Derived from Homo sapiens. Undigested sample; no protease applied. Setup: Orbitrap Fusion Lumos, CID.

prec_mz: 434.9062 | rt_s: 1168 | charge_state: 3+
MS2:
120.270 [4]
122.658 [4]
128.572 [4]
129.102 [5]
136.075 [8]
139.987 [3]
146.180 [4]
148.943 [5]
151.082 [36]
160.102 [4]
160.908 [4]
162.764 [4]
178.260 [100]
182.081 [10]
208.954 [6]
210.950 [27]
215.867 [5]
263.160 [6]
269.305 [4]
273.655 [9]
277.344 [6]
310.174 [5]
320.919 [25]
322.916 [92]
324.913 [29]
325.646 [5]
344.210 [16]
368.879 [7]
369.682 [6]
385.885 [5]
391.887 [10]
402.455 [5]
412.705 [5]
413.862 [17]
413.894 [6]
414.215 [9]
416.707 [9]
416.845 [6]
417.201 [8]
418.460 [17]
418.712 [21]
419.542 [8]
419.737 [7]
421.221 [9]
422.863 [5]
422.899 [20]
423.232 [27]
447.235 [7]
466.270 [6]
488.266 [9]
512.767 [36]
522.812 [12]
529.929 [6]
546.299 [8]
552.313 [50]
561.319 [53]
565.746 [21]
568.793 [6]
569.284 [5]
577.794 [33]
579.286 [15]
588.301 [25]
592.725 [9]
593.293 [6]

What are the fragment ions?
y(1) (182.08); y(2) (310.17); y(3) (447.24); y(4) (546.30); y(4)++ (273.66); y(7)++ (466.27); y(8)++ (522.81); b(9)++ (561.32); b(7)-H2O++ (419.74); b(8)-H2O++ (488.27); b(9)-H2O++ (552.31); immonium Y (136.08)

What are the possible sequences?
EEIKEKVHKY (0.99)

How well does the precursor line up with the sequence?
The error is -0.9 ppm, given a calculated m/z of 434.9066.

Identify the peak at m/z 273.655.
The ion observed at m/z 273.655 is y(4)++. It represents the last 4 residues (VHKY), charge 2+.

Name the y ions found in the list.
y1, y2, y3, y4, y7 and y8.

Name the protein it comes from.
Ras association domain-containing protein 3 (RASSF3, Q86WH2), residues 52 to 61.